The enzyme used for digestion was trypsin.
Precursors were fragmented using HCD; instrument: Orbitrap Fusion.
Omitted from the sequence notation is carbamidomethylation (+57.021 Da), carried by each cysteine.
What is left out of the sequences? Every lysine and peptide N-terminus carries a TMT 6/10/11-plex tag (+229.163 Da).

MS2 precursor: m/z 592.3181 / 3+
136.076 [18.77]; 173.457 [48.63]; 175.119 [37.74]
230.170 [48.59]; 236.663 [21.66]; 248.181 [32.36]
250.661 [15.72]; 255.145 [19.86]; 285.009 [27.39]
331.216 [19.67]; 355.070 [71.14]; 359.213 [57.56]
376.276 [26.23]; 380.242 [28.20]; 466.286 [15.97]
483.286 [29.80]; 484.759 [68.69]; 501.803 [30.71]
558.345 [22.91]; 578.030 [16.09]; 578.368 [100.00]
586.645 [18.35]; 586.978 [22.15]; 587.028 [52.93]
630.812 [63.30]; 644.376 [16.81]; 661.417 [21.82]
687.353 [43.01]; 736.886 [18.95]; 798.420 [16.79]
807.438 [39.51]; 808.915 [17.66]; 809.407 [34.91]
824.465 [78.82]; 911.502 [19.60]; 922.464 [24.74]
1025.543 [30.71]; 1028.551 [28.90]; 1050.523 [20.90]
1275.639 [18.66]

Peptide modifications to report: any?
None to report.

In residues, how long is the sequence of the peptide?
12 residues long.

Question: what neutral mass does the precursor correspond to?
First m/z − 1.00728, then × 3: 1773.932 Da.

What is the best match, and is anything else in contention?
RNPQQDYELVQR - confident

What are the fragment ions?
Y immonium at 136.08, y1 at 175.12, intact tag at 230.17, b2(2+) at 250.66, b2-17 at 483.29, b6(2+) at 484.76, precursor-17(3+) at 586.65, precursor-17(3+) M+1 at 586.98, b8(2+) at 630.81, y5 at 644.38, b9(2+) at 687.35, b10(2+) at 736.89, y6 at 807.44, y7 at 922.46, y8 at 1050.52, y10 at 1275.64